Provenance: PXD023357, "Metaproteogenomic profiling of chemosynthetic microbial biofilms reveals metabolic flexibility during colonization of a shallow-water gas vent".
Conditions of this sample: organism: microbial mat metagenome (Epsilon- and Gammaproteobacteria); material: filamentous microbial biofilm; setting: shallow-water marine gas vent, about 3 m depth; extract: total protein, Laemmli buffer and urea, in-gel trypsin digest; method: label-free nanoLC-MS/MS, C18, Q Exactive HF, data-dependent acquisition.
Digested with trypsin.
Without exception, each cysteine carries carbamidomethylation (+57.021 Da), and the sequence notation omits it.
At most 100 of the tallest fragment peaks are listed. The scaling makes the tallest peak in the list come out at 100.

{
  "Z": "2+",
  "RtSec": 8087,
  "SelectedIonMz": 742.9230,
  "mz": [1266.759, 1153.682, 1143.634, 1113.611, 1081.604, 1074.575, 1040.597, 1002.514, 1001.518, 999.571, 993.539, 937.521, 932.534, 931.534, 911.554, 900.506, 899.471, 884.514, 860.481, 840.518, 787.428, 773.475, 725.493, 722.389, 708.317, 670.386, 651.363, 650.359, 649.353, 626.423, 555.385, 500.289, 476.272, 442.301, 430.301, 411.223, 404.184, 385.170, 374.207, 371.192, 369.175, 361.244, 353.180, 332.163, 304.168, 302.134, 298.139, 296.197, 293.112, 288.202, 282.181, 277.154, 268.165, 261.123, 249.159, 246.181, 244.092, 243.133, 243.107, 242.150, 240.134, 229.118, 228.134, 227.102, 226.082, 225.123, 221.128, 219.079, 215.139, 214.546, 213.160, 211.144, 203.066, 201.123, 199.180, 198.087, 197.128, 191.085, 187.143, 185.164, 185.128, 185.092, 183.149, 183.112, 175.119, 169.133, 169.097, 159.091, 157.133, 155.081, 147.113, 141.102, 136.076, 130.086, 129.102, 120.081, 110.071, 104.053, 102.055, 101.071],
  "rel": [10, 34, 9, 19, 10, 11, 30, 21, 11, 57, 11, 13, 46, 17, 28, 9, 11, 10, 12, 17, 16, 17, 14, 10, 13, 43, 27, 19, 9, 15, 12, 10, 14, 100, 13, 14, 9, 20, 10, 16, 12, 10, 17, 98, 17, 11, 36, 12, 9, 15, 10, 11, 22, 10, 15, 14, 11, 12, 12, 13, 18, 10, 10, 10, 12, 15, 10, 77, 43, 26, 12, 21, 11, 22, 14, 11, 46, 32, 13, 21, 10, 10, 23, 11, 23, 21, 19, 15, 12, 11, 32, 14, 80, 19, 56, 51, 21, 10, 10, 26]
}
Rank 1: M(+15.99)ALLEADVALPVVK
Match probability: 0.99
Precursor error: -0.4 ppm
Cleavages seen: 11 of 13
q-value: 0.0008
Identified fragments: 102.055 [immonium E], 104.053 [immonium M], 129.102 [y1-H2O], 130.086 [y1-NH3], 147.113 [y1], 155.081 [b2-CH4SO], 191.085 [a2], 219.079 [b2], 246.181 [y2], 268.165 [b3-CH4SO], 282.181 [internal ALP], 296.197 [internal PVV], 304.168 [a3], 332.163 [b3], 442.301 [y4], 555.385 [y5], 626.423 [y6], 725.493 [y7], 840.518 [y8], 911.554 [y9], 1040.597 [y10], 1153.682 [y11], 1266.759 [y12]